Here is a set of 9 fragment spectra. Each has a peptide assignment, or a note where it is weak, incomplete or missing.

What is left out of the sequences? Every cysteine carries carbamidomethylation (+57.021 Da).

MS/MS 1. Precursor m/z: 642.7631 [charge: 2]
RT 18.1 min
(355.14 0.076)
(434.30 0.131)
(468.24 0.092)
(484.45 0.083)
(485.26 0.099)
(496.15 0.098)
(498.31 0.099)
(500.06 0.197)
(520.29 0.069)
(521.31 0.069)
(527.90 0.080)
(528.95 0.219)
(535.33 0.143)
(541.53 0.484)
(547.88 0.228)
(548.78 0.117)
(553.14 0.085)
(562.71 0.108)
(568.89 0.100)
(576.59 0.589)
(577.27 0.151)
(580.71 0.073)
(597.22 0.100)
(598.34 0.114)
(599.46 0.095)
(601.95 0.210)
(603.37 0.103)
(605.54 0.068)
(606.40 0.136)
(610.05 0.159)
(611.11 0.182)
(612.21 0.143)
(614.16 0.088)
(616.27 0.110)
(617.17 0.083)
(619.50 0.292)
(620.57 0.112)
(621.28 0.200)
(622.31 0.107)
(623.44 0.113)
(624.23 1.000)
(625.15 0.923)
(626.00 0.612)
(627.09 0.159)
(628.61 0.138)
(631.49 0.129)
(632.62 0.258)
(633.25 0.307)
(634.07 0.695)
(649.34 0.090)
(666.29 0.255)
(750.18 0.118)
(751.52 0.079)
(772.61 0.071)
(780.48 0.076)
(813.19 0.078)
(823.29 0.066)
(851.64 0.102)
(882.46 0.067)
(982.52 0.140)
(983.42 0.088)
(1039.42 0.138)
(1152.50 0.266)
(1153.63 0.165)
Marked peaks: 434.30 y4, 619.50 y7 +GGA, 535.33 b5, 666.29 b6 +M, 780.48 b8 +GG, 982.52 b10 +AM, 1039.42 b11 +G, 1152.50 b12 +I, 649.34 b6-NH3, 823.29 a9, 634.07 parent-H2O++, 620.57 y7 isotope, 983.42 b10 isotope
Sequence: MGQM(+15.99)AMGGAMGIN
Assignment confidence: 90%
Could also be: M(+15.99)GQMAMGGAMGIN, 5%
Localization is not certain.
Modifications: oxidation on M4
Protein: Non-POU domain-containing octamer-binding protein (Nono, Q99K48)
Species: Mus musculus

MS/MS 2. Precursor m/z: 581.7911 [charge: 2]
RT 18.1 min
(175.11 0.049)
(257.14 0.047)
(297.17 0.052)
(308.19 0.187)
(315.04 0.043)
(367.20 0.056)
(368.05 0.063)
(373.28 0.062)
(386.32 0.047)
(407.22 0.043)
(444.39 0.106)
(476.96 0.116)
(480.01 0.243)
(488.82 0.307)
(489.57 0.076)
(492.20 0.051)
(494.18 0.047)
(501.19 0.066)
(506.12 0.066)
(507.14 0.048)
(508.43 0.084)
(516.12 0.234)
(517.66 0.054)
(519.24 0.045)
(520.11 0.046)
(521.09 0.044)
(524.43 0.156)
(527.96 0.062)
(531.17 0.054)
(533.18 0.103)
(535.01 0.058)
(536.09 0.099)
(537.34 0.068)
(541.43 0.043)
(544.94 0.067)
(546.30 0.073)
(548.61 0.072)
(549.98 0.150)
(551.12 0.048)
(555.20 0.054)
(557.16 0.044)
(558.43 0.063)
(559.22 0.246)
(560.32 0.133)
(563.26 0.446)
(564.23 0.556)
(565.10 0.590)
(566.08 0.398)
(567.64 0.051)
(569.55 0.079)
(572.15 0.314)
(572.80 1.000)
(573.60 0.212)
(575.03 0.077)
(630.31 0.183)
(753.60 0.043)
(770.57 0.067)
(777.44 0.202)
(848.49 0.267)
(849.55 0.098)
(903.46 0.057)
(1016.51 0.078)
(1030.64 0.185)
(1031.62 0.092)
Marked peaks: 373.28 y3 +LLK, 444.39 y4 +A, 559.22 y5 +D, 630.31 y6 +A, 777.44 y7 +M(+15.99), 848.49 y8 +A, 488.82 y9++ +Q, 524.43 y10++ +A, 315.04 b3 +N(+0.98)AQ, 386.32 b4 +A, 533.18 b5 +M(+15.99), 903.46 b9, 1016.51 b10 +L, 541.43 y5-H2O, 297.17 b3-H2O, 516.12 b5-NH3, 572.80 parent-H2O++, 849.55 y8 isotope
Sequence: N(+0.98)AQAM(+15.99)ADALLK
Assignment confidence: 95%
Could also be: none
Modifications: deamidation on N1 and oxidation on M5
Protein: Serine hydroxymethyltransferase, mitochondrial (Shmt2, Q9CZN7)
Species: Mus musculus

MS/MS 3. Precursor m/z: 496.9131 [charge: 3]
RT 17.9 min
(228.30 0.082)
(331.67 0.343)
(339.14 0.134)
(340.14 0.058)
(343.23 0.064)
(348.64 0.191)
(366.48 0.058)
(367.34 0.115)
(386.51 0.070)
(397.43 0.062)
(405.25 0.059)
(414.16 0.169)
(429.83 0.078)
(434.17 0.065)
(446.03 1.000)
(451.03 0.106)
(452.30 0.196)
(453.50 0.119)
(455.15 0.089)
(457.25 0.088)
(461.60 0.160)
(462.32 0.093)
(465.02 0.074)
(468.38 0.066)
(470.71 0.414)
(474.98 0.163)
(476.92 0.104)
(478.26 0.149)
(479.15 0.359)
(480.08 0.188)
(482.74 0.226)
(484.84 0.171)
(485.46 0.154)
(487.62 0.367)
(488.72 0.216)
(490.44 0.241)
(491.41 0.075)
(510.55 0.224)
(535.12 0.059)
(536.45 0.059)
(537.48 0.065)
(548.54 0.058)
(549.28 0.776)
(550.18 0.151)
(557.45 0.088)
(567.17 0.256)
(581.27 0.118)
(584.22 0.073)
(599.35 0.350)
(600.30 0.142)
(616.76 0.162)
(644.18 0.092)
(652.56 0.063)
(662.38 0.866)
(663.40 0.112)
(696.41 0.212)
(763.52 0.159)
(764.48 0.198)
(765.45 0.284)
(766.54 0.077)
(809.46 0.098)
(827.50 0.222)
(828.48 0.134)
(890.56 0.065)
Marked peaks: 434.17 y4, 549.28 y5 +N(+0.98), 662.38 y6 +L, 331.67 y6++, 397.43 y7++ +M, 890.56 y8 +P, 446.03 y8++, 510.55 y9++ +E, 567.17 y10++ +L, 599.35 b5, 696.41 b6 +P, 348.64 b6++, 827.50 b7 +M, 414.16 b7++, 470.71 b8++ +L, 452.30 b4-H2O, 809.46 b7-H2O, 405.25 b7-H2O++, 550.18 y5 isotope, 600.30 b5 isotope, 663.40 y6 isotope, 828.48 b7 isotope
Sequence: EQVLEPMLN(+0.98)GTEK
Assignment confidence: 98%
Could also be: none
Modifications: deamidation on N9
Protein: DNA topoisomerase 2-alpha (Top2a, Q01320)
Species: Mus musculus

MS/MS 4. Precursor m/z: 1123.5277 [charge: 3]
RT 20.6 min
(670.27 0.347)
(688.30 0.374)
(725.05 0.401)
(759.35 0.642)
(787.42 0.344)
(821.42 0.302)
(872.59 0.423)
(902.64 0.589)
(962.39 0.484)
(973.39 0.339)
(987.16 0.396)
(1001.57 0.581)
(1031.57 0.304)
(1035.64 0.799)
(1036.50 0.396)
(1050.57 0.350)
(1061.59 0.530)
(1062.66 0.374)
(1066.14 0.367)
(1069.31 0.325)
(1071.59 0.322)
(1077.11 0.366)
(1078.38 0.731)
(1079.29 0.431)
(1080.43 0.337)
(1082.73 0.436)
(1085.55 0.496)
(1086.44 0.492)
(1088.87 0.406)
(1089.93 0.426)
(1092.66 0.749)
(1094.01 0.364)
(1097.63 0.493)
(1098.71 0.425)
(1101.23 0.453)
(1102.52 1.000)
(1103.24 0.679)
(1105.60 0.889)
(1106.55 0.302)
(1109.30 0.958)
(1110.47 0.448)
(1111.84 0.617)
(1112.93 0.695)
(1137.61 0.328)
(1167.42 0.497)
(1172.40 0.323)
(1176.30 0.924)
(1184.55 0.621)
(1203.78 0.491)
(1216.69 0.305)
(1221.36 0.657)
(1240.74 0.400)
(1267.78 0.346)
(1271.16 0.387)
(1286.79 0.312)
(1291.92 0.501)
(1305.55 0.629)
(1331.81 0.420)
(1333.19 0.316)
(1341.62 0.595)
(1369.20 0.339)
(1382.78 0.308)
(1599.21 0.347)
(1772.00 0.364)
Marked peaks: 759.35 y6, 872.59 y7 +I, 1035.64 y8 +Y, 962.39 y15++, 1077.11 y17++ +DD, 1184.55 y19++ +SQ, 1291.92 y21++ +DV, 1341.62 y22++ +V, 688.30 b6, 787.42 b7 +V, 902.64 b8 +D, 1001.57 b9 +V, 1216.69 b11 +SQ, 1331.81 b12 +D, 1772.00 b16, 1036.50 y8 isotope
Sequence: EVTCVVVDVSQDDPEVQFTWYINNEQVR
Assignment confidence: 90%
Could also be: none
Modifications: only the fixed ones

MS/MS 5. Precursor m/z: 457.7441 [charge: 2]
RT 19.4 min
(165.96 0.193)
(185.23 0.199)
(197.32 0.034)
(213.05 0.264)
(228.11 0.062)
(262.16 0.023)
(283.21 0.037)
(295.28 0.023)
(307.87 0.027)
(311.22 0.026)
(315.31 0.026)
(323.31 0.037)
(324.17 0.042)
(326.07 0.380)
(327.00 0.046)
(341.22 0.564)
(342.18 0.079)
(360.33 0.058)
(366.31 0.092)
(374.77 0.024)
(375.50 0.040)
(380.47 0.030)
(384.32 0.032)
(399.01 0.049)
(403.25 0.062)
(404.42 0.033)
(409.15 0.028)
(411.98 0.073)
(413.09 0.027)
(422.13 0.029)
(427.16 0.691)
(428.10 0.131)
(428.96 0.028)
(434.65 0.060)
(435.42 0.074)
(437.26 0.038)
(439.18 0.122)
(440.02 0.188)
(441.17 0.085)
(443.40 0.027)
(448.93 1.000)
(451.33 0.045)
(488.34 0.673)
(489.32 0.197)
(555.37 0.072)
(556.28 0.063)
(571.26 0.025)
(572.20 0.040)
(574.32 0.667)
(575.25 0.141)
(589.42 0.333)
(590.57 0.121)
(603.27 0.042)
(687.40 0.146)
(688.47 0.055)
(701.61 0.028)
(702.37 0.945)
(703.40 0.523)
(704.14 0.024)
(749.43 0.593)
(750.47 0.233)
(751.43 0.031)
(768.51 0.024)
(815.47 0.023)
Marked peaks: 165.96 y1 +F, 326.07 y2 +C, 427.16 y3 +T, 574.32 y4 +F, 687.40 y5 +L, 228.11 b2 +KV, 341.22 b3 +L, 488.34 b4 +F, 589.42 b5 +T, 749.43 b6 +C, 409.15 y3-H2O, 323.31 b3-H2O, 324.17 b3-NH3, 448.93 parent-H2O++, 428.10 y3 isotope, 489.32 b4 isotope, 575.25 y4 isotope, 590.57 b5 isotope, 688.47 y5 isotope, 750.47 b6 isotope
Sequence: KVLFTCF
Assignment confidence: 99%
Could also be: none
Modifications: only the fixed ones

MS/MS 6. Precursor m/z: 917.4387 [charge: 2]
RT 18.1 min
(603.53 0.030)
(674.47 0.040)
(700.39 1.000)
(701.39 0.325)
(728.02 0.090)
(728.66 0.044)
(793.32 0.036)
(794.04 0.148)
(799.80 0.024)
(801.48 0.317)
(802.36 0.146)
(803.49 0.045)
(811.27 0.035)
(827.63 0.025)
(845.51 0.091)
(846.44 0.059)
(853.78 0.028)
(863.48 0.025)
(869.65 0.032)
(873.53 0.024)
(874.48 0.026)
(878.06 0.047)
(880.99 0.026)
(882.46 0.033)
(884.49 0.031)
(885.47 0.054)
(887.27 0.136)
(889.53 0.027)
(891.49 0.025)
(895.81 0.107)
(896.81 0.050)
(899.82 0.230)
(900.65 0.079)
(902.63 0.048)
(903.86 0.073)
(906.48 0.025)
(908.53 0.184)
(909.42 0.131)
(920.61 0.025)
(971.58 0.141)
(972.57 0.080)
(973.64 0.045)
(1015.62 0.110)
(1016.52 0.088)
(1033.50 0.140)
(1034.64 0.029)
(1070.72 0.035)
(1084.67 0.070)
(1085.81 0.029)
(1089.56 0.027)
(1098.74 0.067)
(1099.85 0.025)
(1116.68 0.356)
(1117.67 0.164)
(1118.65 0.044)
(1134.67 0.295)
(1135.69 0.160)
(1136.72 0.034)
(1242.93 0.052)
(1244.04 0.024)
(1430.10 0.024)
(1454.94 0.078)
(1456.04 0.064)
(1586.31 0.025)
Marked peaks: 700.39 y6, 801.48 y7 +T, 971.58 y9 +GL, 1084.67 y10 +L, 1454.94 y14, 728.02 y14++, 863.48 b8, 1033.50 b10 +GL, 1134.67 b11 +T, 845.51 b8-H2O, 1015.62 b10-H2O, 1116.68 b11-H2O, 908.53 parent-H2O++, 701.39 y6 isotope, 802.36 y7 isotope, 846.44 b8-H2O isotope, 972.57 y9 isotope, 1016.52 b10-H2O isotope, 1034.64 b10 isotope, 1085.81 y10 isotope, 1117.67 b11-H2O isotope, 1135.69 b11 isotope, 1456.04 y14 isotope
Sequence: TM(+15.99)MPDGTLGLTPPTTER
Assignment confidence: 85%
Could also be: TMM(+15.99)PDGTLGLTPPTTER, 15%
Localization is not certain.
Modifications: oxidation on M2
Protein: Non-POU domain-containing octamer-binding protein (Nono, Q99K48)
Species: Mus musculus

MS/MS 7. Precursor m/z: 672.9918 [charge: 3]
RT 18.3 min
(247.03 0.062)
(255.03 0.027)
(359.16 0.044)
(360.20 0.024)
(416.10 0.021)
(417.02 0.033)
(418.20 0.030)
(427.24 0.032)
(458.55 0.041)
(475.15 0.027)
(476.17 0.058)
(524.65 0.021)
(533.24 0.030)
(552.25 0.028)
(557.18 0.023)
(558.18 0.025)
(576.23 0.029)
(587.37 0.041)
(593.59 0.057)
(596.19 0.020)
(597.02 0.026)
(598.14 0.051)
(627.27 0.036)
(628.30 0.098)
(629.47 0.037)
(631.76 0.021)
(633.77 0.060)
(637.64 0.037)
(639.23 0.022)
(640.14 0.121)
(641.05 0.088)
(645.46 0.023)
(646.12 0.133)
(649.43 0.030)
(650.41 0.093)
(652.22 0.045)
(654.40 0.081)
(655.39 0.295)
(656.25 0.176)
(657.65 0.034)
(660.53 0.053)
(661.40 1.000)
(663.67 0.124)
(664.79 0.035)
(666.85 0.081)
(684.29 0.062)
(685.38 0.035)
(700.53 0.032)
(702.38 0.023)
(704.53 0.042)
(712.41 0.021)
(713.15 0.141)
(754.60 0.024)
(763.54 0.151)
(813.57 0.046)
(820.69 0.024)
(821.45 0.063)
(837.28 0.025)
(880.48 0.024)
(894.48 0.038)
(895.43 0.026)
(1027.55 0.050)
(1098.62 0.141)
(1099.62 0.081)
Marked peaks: 587.37 y5, 700.53 y6 +L, 813.57 y7 +L, 713.15 y13++, 837.28 y15++ +M(+15.99)T, 650.41 b6, 763.54 y14++ or b14-H2O++
Sequence: QTDM(+15.99)TGSSQN(+0.98)HLLLDALR
Assignment confidence: 75%
Could also be: QTDM(+15.99)TGSSQ(+0.98)NHLLLDALR, 20%
Localization is not certain.
Protein: Kinesin-like protein KIF21B (Kif21b, Q9QXL1)
Species: Mus musculus

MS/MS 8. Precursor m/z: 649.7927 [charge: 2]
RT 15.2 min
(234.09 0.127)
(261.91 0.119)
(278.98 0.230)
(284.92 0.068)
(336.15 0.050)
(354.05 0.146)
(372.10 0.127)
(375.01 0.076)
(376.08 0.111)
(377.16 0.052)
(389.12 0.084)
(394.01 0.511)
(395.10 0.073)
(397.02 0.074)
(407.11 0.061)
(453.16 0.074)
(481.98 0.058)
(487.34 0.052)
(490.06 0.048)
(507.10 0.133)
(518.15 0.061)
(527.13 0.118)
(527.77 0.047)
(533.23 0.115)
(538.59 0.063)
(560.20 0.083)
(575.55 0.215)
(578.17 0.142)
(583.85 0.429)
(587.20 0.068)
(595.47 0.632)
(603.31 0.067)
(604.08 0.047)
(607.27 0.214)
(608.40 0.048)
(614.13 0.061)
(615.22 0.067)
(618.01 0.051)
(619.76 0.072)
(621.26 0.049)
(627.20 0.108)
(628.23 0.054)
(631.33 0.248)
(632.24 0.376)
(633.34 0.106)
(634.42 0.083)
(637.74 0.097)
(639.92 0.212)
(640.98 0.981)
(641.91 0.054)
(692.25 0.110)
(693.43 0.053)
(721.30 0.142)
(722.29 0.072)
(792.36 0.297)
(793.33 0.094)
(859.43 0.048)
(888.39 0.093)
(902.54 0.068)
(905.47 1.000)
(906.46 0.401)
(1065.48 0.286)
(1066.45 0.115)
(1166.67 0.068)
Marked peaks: 234.09 y2 +TN, 394.01 y3 +C, 507.10 y4 +I, 578.17 y5 +A, 692.25 y6 +N, 902.54 y8 +PI, 621.26 y11++ +HDS, 607.27 b6, 721.30 b7 +N, 792.36 b8 +A, 905.47 b9 +I, 1065.48 b10 +C, 533.23 b10++, 583.85 b11++ +T, 376.08 y3-H2O, 560.20 y5-H2O, 888.39 b9-NH3, 640.98 parent-H2O++, 395.10 y3 isotope, 608.40 b6 isotope, 693.43 y6 isotope, 722.29 b7 isotope, 793.33 b8 isotope, 906.46 b9 isotope, 1066.45 b10 isotope
Sequence: GHDSPINAICTN
Assignment confidence: 99%
Could also be: none
Modifications: only the fixed ones
Protein: Kinesin-like protein KIF21B (Kif21b, Q9QXL1)
Species: Mus musculus

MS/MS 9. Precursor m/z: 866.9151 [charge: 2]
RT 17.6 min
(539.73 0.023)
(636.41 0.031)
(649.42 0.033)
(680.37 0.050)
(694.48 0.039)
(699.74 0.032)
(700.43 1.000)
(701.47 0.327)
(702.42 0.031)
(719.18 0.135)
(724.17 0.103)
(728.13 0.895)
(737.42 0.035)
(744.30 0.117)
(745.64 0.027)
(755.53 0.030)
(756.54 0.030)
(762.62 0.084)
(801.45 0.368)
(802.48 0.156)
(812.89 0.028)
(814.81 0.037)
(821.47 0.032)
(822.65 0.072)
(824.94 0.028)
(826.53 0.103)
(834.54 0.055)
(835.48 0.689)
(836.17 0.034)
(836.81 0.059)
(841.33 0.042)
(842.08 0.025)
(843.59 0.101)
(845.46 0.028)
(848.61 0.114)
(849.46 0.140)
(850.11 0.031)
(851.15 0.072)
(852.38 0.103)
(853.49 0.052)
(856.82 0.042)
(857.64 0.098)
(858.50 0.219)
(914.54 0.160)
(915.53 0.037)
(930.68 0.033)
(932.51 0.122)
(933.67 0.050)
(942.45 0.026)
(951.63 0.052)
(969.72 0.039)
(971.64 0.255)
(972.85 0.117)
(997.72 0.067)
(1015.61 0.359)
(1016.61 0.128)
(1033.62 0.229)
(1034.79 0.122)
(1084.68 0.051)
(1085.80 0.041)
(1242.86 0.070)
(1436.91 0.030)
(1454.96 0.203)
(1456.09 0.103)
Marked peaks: 700.43 y6, 801.45 y7 +T, 914.54 y8 +L, 971.64 y9 +G, 1084.68 y10 +L, 1242.86 y12 +GT, 1454.96 y14 +PD, 728.13 y14++, 649.42 b6, 932.51 b9 +LGL, 1033.62 b10 +T, 1436.91 y14-H2O, 719.18 y14-H2O++, 744.30 b7-H2O, 1015.61 b10-H2O, 701.47 y6 isotope, 802.48 y7 isotope, 915.53 y8 isotope, 933.67 b9 isotope, 1016.61 b10-H2O isotope, 1034.79 b10 isotope, 1085.80 y10 isotope, 1456.09 y14 isotope
Sequence: M(+15.99)MPDGTLGLTPPTTER
Assignment confidence: 55%
Could also be: MM(+15.99)PDGTLGLTPPTTER, 35%
Localization is not certain.
Protein: Non-POU domain-containing octamer-binding protein (Nono, Q99K48)
Species: Mus musculus

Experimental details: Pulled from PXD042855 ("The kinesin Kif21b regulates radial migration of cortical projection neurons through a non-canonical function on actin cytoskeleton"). Sample: Mus musculus. The digestion used trypsin. The peptide ions were fragmented by CID; the mass spectrometer was Orbitrap Exploris 480. Fragment m/z values are accurate only to about 0.5.